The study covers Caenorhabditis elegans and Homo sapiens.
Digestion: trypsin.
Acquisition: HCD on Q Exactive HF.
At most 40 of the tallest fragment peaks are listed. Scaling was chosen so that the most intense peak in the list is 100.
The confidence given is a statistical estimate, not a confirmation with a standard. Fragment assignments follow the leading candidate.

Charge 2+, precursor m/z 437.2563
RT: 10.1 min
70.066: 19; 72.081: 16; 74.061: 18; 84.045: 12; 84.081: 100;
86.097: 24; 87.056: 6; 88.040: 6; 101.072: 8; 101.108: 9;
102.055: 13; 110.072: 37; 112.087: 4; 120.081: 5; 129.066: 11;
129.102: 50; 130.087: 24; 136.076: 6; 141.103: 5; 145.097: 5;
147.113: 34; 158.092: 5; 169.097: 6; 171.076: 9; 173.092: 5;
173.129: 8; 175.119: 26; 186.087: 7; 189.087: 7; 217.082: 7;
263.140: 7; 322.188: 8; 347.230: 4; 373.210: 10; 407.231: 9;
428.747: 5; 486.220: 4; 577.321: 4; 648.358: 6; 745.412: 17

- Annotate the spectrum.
  y1 147.113
y3 347.230
y5 577.321
y6 648.358
y7 745.412
y7²⁺ 373.210
y1-H2O 129.102
y1-NH3 130.087
a1 101.108
prec-NH3²⁺ 428.747
internal PATES 486.220
imm(P) 70.066
imm(T) 74.061
imm(E-H2O) 84.045
imm(K-NH3) 84.081
imm(L/I) 86.097
imm(E) 102.055

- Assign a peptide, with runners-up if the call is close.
  KPATESLK
Match confidence: secure

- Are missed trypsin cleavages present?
  No missed cleavages.

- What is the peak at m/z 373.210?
  Ion y7²⁺ is the peak at m/z 373.210: the last 7 residues (PATESLK), charge 2+.

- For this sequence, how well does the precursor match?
  A theoretical m/z of 437.2556 puts the error at +1.5 ppm.

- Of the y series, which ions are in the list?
  y1, y3, y5, y6 and y7.